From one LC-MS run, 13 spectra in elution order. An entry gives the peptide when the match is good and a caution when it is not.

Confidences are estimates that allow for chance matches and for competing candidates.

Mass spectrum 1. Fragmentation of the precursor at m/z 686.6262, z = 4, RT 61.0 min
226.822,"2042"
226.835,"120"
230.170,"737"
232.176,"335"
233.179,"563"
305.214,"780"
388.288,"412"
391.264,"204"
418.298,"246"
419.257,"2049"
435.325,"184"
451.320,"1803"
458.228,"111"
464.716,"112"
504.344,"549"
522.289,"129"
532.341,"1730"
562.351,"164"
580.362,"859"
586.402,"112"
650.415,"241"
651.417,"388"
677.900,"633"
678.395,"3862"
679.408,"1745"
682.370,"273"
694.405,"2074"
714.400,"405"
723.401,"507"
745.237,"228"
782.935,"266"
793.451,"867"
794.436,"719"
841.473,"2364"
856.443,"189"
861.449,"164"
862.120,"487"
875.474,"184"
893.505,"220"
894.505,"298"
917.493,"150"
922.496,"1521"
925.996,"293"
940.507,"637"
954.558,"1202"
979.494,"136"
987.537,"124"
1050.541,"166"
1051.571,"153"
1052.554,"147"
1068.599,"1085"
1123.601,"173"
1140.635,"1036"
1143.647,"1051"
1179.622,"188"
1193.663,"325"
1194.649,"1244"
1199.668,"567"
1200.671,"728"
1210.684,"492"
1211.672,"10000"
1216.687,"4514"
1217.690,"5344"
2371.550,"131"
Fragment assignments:
451.32,y1
650.42,y3
714.40,y7 2+
782.94,y8 2+
522.29,y8 3+
875.47,y10 2+
926.00,y11 2+
418.30,b1
723.40,b3
794.44,b4
893.51,b5
1051.57,b7
1179.62,b8
504.34,y2-H2O
917.49,y11-NH3 2+
682.37,precursor-NH3 4+
305.21,cleaved tag
ID: (+304.21)-LW(+3.99)DAVTGQHDK(+304.21)DDQAK(+304.21) 40% / anything else 60%

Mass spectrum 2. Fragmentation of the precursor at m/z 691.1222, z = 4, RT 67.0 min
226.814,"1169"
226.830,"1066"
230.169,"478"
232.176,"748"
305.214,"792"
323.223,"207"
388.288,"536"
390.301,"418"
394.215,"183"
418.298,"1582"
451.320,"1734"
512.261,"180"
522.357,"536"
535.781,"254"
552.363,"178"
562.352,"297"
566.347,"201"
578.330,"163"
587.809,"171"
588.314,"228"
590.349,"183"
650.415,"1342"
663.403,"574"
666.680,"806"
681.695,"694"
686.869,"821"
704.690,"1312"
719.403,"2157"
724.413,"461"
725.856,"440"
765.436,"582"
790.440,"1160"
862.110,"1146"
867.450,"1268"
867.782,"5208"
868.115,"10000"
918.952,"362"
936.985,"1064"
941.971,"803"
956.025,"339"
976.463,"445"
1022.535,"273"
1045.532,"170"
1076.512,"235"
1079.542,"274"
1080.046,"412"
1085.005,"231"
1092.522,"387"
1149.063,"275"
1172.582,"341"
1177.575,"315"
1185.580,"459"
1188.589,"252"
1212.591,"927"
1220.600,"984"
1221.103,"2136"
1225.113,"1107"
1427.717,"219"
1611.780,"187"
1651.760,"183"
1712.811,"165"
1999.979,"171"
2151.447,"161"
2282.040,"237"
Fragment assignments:
451.32,y1
522.36,y2
650.42,y3
765.44,y4
936.99,y11 2+
681.70,y13 3+
1079.54,y14 2+
1172.58,y15 2+
418.30,b1
719.40,b3
790.44,b4
1427.72,b10
704.69,b13 3+
390.30,a1
686.87,precursor-NH3 4+
305.21,cleaved tag
1080.05,y14 2+ isotope
ID: (+304.21)-LWDAVTGQHDK(+304.21)DDQAK(+304.21) with a sodium ion in place of a proton (+21.982 Da); the site is not settled 90%

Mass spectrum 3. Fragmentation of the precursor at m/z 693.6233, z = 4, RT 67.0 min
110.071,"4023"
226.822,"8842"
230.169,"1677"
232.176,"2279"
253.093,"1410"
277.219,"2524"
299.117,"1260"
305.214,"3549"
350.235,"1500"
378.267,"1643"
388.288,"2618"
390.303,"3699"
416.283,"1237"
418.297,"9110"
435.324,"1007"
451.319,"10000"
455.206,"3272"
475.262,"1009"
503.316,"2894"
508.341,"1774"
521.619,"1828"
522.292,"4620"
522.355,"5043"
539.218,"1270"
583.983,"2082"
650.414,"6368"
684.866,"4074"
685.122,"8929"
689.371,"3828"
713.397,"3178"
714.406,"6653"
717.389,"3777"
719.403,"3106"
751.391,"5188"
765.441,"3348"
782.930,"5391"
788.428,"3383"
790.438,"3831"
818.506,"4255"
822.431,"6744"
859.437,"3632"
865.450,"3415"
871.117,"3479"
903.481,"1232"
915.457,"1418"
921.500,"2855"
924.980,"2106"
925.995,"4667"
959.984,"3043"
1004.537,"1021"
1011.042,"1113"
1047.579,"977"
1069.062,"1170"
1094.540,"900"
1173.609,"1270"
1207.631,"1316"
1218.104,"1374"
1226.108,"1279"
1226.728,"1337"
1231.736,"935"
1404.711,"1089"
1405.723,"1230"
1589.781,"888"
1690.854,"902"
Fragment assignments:
451.32,y1
522.36,y2
650.41,y3
765.44,y4
714.41,y7 2+
782.93,y8 2+
522.29,y8 3+
583.98,y10 3+
926.00,y11 2+
1011.04,y13 2+
418.30,b1
751.39,b3
822.43,b4
921.50,b5
1207.63,b8
903.48,b5-H2O
1004.54,b6-H2O
390.30,a1
689.37,precursor-NH3 4+
253.09,internal HD
110.07,imm. H
305.21,cleaved tag
ID: (+304.21)-LW(+31.99)DAVTGQHDK(+304.21)DDQAK(+304.21) 85% / anything else 15%
Modified residues: a TMTpro tag on the N-terminus, dioxidation on W2, a TMTpro tag on K11 and a TMTpro tag on K16
Matched intensity: 48%
Cleavages seen: 11 of 15
Residues the ladder does not order: W2-D3, G7-Q8, D10-D12

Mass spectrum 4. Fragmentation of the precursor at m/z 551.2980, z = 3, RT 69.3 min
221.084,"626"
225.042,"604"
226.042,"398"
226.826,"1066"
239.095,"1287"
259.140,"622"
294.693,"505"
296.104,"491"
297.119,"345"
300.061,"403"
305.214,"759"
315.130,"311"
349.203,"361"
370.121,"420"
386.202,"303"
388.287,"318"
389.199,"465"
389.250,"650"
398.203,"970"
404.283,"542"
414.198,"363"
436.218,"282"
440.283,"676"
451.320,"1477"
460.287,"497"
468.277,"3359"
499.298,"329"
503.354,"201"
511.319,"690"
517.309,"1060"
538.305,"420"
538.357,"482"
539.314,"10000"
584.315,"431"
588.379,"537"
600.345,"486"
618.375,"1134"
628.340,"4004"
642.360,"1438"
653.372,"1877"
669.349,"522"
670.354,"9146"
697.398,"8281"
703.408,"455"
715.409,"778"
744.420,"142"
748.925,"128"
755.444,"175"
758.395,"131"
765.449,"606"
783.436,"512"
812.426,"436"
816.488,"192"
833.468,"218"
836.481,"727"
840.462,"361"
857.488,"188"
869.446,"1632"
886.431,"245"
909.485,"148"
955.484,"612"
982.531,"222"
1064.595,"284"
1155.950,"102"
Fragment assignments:
389.25,y3
460.29,y4
517.31,y5
600.35,y6
697.40,y7
349.20,y7 2+
812.43,y8
869.45,y9
982.53,y10
468.28,b1
539.31,b2
670.35,b3
783.44,b4
840.46,b5
955.48,b6
259.14,y2-NH3
499.30,y5-H2O
398.20,y8-NH3 2+
440.28,a1
511.32,a2
642.36,a3
755.44,a4
305.21,cleaved tag
ID: (+304.21)-YAMIGDPT(-18.01)GALTR 90%
Modified residues: a TMTpro tag on the N-terminus and dehydration on T8
Matched intensity: 64%
Cleavages seen: 10 of 12
Residues the ladder does not order: L11-R13

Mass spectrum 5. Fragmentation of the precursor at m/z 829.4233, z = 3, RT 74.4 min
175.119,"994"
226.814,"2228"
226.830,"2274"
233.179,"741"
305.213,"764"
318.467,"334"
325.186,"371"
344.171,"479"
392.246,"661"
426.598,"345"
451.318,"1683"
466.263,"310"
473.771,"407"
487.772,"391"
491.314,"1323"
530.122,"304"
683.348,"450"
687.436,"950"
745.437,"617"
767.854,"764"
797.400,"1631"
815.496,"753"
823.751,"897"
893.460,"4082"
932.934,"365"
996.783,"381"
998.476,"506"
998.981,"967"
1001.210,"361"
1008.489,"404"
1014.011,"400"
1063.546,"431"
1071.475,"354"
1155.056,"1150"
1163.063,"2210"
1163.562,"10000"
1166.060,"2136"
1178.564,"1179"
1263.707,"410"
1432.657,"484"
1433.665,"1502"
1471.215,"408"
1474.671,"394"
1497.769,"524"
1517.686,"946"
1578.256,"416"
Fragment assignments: none made
ID: not identified

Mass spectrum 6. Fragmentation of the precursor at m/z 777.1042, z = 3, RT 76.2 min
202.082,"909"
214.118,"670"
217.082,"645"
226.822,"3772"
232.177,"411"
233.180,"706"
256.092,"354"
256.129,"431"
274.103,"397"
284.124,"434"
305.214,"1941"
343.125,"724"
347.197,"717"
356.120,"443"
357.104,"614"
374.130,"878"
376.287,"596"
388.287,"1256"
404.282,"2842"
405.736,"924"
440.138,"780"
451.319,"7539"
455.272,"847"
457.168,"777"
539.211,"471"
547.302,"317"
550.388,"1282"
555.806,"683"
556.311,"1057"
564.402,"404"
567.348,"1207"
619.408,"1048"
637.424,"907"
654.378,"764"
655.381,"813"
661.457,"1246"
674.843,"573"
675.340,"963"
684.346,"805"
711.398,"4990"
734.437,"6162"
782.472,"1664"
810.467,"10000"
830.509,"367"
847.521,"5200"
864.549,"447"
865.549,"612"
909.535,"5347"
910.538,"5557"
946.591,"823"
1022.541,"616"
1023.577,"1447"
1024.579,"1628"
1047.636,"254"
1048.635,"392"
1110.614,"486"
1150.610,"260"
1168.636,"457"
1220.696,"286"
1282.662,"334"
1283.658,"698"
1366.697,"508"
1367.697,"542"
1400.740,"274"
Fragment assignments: none made
ID: no confident match

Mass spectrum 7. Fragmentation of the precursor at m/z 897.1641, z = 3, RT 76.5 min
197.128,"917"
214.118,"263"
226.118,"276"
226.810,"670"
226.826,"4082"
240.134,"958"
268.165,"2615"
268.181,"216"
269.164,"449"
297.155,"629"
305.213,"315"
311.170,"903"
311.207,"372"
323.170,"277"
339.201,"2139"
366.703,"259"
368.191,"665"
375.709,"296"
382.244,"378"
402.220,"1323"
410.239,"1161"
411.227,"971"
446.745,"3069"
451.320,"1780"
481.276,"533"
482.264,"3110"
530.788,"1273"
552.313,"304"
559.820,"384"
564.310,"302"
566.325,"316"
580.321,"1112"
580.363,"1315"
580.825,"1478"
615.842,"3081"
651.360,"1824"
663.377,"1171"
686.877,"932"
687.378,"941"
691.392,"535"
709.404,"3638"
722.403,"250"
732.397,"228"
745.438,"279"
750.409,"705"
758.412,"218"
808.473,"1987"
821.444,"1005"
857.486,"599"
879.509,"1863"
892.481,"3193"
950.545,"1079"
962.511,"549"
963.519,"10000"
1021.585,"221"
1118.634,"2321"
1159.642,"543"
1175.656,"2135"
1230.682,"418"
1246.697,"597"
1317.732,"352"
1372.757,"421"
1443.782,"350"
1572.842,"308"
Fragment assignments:
451.32,y1
580.36,y2
709.40,y3
808.47,y4
879.51,y5
950.55,y6
1021.59,y7
1118.63,y8
559.82,y8 2+
1175.66,y9
1246.70,y10
1317.73,y11
564.31,b2
663.38,b3
750.41,b4
821.44,b5
892.48,b6
963.52,b7
1159.64,b9
1230.68,b10
1372.76,b12
1443.78,b13
691.39,y3-H2O
732.40,b4-H2O
197.13,internal PV
214.12,internal AAA
226.12,internal AGP
240.13,internal AAP
268.17,internal APV
297.16,internal AAGP
311.17,internal AAAP
339.20,internal AAPV
410.24,internal PVAAA
481.28,internal PVAAAA
305.21,cleaved tag
ID: (+304.21)-W(+15.99)GVSAAAPVAAAAAGPAAAVEEK(+304.21) 75% / anything else 25%

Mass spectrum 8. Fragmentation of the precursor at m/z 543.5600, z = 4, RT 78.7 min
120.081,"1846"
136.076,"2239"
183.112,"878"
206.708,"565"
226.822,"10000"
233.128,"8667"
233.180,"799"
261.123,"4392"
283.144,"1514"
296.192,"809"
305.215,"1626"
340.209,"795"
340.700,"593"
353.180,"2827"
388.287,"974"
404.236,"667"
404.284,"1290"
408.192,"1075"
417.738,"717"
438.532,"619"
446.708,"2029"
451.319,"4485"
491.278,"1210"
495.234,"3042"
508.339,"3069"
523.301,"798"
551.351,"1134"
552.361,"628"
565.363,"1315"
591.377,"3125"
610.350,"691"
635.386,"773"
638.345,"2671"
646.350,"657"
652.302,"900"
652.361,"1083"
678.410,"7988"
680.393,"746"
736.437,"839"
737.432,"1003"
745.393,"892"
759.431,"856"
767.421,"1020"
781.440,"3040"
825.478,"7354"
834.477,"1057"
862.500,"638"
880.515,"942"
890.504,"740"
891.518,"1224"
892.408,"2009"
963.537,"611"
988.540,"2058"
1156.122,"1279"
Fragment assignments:
451.32,y1
565.36,y2
680.39,y3
340.70,y3 2+
767.42,y4
646.35,y10 2+
404.28,b1
551.35,b2
781.44,b4
880.52,b5
862.50,b5-H2O
963.54,b6-H2O
120.08,imm. F
305.22,cleaved tag
ID: (+304.21)-VFTEVTVGGPLSN(+0.98)NK(+304.21) 95%
Modified residues: a TMTpro tag on the N-terminus, deamidation on N13 and a TMTpro tag on K15
Matched intensity: 19%
Cleavages seen: 8 of 14
Residues the ladder does not order: T3-E4, T6-L11

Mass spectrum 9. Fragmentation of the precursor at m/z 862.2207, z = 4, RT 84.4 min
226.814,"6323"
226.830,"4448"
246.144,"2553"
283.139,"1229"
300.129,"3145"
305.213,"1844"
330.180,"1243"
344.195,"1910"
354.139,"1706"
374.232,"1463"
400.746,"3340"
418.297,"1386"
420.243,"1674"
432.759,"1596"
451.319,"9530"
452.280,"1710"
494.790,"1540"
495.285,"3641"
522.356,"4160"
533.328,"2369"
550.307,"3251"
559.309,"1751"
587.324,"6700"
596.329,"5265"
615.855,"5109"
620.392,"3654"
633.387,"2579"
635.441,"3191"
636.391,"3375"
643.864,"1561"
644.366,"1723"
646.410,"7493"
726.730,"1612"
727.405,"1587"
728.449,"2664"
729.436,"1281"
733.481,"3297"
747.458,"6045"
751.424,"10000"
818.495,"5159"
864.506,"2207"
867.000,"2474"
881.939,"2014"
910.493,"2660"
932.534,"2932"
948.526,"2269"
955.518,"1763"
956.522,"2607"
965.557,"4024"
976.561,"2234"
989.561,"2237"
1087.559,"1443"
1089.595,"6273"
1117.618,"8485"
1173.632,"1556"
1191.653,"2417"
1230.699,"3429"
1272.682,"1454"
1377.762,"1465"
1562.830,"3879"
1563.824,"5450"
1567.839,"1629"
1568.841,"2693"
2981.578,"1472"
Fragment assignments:
451.32,y1
636.39,y3
751.42,y4
864.51,y5
432.76,y5 2+
965.56,y6
1377.76,y10
418.30,b1
620.39,b3
733.48,b4
976.56,b6
1191.65,b8
948.53,y6-NH3
1173.63,b8-H2O
300.13,internal NGQ
305.21,cleaved tag
ID: (+304.21)-LTTLQDNTITTSLQYANGQITLN(+0.98)GQK(+304.21) 90%
Modified residues: a TMTpro tag on the N-terminus, deamidation on N23 and a TMTpro tag on K26
Matched intensity: 27%
Cleavages seen: 11 of 25
Residues the ladder does not order: Q5-D6, N7-T8, I9-A16, N17-I20, G24-Q25

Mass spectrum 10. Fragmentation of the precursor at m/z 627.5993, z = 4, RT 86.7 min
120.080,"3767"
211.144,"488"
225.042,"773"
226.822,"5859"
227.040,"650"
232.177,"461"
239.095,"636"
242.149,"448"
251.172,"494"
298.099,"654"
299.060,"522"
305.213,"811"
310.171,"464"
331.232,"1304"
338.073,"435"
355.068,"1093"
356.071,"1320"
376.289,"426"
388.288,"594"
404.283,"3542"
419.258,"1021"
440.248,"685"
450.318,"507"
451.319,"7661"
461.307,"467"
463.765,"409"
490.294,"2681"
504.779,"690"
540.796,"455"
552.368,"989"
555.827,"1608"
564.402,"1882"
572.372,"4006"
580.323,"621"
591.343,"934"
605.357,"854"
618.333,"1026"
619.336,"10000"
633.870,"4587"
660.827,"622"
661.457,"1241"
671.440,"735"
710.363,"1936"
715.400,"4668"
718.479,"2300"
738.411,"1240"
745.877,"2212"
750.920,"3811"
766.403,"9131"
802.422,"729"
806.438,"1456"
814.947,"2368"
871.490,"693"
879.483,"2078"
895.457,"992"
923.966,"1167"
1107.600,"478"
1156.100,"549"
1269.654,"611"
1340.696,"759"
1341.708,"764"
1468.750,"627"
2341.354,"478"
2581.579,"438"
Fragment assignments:
451.32,y1
564.40,y2
661.46,y3
331.23,y3 2+
718.48,y4
463.77,y6 2+
555.83,y8 2+
605.36,y9 2+
633.87,y10 2+
715.40,y11 2+
750.92,y12 2+
814.95,y13 2+
871.49,y14 2+
419.26,b1
490.29,b2
619.34,b3
766.40,b4
879.48,b5
806.44,y13-NH3 2+
591.34,a3
738.41,a4
211.14,internal PL
242.15,internal LQ
120.08,imm. F
305.21,cleaved tag
ID: (+304.21)-NAEFLQAYGVAIADGPLK(+304.21) with a sodium ion in place of a proton (+21.982 Da); the site is not settled 90%

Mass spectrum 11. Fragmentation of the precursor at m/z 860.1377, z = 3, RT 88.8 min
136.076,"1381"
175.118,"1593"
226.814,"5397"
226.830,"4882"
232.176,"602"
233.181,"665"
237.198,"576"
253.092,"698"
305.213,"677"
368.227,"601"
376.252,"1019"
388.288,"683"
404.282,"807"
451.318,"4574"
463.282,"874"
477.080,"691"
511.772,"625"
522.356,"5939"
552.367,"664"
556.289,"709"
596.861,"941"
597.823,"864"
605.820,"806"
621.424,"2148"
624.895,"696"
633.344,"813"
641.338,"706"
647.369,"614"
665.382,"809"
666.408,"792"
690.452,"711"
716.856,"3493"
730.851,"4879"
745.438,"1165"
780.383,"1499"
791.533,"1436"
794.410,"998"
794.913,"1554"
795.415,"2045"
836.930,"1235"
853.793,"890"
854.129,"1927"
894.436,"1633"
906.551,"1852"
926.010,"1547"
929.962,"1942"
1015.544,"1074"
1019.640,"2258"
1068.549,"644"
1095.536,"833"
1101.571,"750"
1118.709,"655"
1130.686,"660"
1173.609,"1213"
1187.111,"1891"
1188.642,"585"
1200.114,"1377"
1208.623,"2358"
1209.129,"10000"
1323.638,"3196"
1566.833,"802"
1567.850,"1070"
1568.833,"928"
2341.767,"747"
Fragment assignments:
451.32,y1
522.36,y2
621.42,y3
791.53,y5
906.55,y6
1019.64,y7
1118.71,y8
1095.54,b6
1208.62,b7
1323.64,b8
730.85,b9 2+
780.38,b10 2+
836.93,b11 2+
894.44,b12 2+
929.96,b13 2+
854.13,precursor-H2O 3+
305.21,cleaved tag
ID: (+304.21)-EVDW(+31.99)TQLDHVIDAVVAK(+304.21) 80% / anything else 20%

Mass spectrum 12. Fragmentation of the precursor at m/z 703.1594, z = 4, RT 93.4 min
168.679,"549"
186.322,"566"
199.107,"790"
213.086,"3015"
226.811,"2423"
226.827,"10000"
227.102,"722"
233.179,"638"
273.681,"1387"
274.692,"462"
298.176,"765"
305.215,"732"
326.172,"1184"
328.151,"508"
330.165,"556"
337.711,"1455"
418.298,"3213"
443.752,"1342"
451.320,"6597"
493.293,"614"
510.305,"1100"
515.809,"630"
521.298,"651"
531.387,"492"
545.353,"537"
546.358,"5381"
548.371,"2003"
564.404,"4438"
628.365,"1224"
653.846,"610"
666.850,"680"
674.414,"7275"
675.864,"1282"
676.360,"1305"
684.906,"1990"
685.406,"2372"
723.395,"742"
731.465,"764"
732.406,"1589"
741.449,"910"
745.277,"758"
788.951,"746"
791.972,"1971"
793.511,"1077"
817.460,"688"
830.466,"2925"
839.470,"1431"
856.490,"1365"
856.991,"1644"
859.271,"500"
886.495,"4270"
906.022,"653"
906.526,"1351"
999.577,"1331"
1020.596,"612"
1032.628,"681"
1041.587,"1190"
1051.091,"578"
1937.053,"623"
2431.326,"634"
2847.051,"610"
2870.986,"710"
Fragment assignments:
451.32,y1
564.40,y2
793.51,y4
1041.59,y6
521.30,y6 2+
628.37,y8 2+
684.91,y9 2+
741.45,y10 2+
791.97,y11 2+
856.49,y12 2+
906.02,y13 2+
418.30,b1
546.36,b2
674.41,b3
886.50,b5
999.58,b6
213.09,internal PD
326.17,internal PDI
330.17,internal VET
305.22,cleaved tag
685.41,y9 2+ isotope
856.99,y12 2+ isotope
906.53,y13 2+ isotope
ID: (+304.21)-LQQPDIVETLITLPETQLK(+304.21) + a sodium ion in place of a proton (+21.982 Da) (site open) 90%

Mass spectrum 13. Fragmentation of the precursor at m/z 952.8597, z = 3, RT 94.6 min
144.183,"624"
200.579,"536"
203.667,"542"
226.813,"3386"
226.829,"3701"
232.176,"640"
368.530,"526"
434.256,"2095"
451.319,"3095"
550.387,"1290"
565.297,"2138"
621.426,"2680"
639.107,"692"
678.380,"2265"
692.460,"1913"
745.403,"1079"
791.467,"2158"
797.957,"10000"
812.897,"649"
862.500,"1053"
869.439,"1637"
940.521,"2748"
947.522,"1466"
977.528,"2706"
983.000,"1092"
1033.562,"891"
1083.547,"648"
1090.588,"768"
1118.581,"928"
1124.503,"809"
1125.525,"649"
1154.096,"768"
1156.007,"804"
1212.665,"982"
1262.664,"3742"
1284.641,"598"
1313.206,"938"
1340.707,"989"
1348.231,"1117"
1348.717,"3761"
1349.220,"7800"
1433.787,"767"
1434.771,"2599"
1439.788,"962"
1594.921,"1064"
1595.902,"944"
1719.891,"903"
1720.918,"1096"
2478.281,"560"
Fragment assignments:
451.32,y1
550.39,y2
621.43,y3
692.46,y4
797.96,y12 2+
940.52,y15 2+
1033.56,y17 2+
434.26,b1
565.30,b2
678.38,b3
791.47,b4
862.50,b5
977.53,b6
1262.66,b9
ID: (+304.21)-EMLIADGIDPNELLNSLAAVK(+304.21) + a sodium ion in place of a proton (+21.982 Da) (site open) 90%

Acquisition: Protein digestion was performed with trypsin. Run on Orbitrap Fusion Lumos.